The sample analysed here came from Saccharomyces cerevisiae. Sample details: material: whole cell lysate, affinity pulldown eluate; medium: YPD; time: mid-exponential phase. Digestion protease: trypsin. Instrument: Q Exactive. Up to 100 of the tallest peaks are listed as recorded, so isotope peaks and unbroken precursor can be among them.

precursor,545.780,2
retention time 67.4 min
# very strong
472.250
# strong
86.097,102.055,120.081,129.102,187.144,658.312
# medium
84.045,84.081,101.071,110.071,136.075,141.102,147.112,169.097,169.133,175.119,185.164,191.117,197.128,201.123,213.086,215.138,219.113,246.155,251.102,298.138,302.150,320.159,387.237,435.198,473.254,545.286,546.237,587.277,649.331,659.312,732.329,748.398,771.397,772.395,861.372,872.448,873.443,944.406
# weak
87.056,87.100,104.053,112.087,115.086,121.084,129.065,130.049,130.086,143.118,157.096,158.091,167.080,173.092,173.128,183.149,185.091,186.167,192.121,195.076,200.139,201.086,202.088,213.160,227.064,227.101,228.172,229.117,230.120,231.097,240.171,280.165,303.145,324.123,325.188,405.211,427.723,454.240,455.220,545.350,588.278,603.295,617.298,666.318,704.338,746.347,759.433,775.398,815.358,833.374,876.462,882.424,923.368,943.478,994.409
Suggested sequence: FATIADPEAR (very strong)
Modified residues: none; Chemical formula: C48H75N13O16; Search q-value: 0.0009; Measured neutral mass: 1089.545 Da; Termini: one end was not made by the enzyme
What each peak is: 84.045 (immonium E-H2O); 86.097 (immonium L/I); 87.100 (immonium L/I M+1); 102.055 (immonium E); 112.087 (immonium R-NH3); 120.081 (immonium F); 121.084 (immonium F M+1); 158.091 (y(1)-NH3); 173.092 (int(AT)); 175.119 (y(1)); 185.091 (int(DP-CO)); 187.144 (int(TI-CO)); 191.117 (a(2)); 192.121 (a(2) M+1); 197.128 (int(TI-H2O)); 201.086 (int(EA)); 213.086 (int(DP)); 215.138 (int(TI)); 219.113 (b(2)); 227.101 (int(PE)); 246.155 (y(2)); 298.138 (int(PEA)); 302.150 (b(3)-H2O); 320.159 (b(3)); 427.723 (y(8)-H2O++); 454.240 (y(4)-H2O); 455.220 (y(4)-NH3); 472.250 (y(4)); 473.254 (y(4) M+1); 587.277 (y(5)); 588.278 (y(5) M+1); 658.312 (y(6)); 659.312 (y(6) M+1); 771.397 (y(7)); 772.395 (y(7) M+1); 872.448 (y(8)); 943.478 (y(9))